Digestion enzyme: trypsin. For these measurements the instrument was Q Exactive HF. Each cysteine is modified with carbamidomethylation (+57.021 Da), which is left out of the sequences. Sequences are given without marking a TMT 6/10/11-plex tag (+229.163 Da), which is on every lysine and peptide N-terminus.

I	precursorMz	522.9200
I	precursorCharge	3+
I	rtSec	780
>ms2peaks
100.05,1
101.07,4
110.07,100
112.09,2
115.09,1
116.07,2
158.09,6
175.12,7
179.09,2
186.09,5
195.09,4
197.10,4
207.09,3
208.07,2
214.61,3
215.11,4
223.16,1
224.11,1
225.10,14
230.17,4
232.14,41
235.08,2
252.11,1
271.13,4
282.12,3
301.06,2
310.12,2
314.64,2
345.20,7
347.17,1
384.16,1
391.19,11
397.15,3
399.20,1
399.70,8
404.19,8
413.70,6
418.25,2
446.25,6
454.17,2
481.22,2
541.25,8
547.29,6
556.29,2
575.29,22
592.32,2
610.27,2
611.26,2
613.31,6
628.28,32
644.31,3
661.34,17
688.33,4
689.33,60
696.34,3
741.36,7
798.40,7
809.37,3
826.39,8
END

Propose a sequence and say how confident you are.
1. DTENHISHGDGR: 0.99

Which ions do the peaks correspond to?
{"175.12": "y1", "232.14": "y2", "347.17": "y3", "404.19": "y4", "541.25": "y5", "271.13": "y5 2+", "628.28": "y6", "314.64": "y6 2+", "741.36": "y7", "345.20": "b1", "446.25": "b2", "575.29": "b3", "689.33": "b4", "826.39": "b5", "413.70": "b5 2+", "158.09": "y1-NH3", "215.11": "y2-NH3", "610.27": "y6-H2O", "611.26": "y6-NH3", "809.37": "b5-NH3", "418.25": "a2", "547.29": "a3", "661.34": "a4", "798.40": "a5", "195.09": "internal HG", "197.10": "internal SH-CO", "207.09": "internal SH-H2O", "224.11": "internal NH-CO", "225.10": "internal SH", "252.11": "internal NH", "282.12": "internal SHG", "310.12": "internal HGD", "397.15": "internal SHGD", "110.07": "imm. H", "112.09": "imm. R-NH3", "230.17": "whole tag"}

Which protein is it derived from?
MAP/microtubule affinity-regulating kinase 3 (Mark3, Q03141), residues 14 to 25.

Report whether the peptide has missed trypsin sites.
None present.

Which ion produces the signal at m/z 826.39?
The identity of the m/z 826.39 peak is b5: the first 5 residues (DTENH), charge 1+.

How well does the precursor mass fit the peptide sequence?
Calculated m/z: 522.9201; error: -0.2 ppm.